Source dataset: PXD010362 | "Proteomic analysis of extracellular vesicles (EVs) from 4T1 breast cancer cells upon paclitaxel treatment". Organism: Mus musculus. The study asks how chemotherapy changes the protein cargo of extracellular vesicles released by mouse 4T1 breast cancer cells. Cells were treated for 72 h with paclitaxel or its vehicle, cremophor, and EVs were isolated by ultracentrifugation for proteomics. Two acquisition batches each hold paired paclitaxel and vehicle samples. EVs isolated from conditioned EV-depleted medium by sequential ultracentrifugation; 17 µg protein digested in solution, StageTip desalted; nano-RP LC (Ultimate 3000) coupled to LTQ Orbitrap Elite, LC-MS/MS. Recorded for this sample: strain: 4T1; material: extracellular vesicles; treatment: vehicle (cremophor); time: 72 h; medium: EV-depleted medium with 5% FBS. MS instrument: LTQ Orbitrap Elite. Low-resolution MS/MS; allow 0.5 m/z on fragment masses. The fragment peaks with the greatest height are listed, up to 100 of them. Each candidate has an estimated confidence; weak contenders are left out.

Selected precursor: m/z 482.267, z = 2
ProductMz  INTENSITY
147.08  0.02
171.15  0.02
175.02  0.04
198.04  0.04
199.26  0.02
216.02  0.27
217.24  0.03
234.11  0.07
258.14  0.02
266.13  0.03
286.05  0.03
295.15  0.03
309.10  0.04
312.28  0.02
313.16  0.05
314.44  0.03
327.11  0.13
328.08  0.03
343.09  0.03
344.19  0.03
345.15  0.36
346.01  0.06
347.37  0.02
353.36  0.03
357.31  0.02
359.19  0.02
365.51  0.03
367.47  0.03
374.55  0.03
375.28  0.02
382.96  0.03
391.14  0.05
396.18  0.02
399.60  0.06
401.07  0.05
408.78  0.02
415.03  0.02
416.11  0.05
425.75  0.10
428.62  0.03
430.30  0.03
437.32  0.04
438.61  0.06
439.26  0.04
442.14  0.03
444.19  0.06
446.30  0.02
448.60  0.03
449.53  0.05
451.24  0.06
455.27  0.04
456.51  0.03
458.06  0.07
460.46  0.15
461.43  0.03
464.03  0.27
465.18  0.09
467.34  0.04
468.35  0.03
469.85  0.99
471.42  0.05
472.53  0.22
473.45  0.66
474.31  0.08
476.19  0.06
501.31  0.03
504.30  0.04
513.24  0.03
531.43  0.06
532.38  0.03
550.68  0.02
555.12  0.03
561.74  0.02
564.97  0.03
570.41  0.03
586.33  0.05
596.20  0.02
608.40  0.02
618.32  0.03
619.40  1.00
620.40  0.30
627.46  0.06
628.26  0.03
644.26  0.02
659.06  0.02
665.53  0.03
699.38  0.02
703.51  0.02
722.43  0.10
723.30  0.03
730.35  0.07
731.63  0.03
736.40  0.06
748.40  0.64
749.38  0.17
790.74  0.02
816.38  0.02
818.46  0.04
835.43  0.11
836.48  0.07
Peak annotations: y5 = 619.40, prec-H2O^2+ = 473.45, y6 = 748.40, b3 = 345.15, y5 13C = 620.40, b2 = 216.02, y6 13C = 749.38, b3-H2O = 327.11, y6-H2O = 730.35, y3 = 451.24, y1 = 175.02, b4 = 442.14, b5 = 513.24
Peptide call: SKEPAYIR [0.85] or [+42.0106]-RELFAASK [0.10]
Mods: none
Molecular formula: C43H70N12O13
Precursor neutral mass: 962.519 Da
Order taken from the database: S1-K2, Y6-I7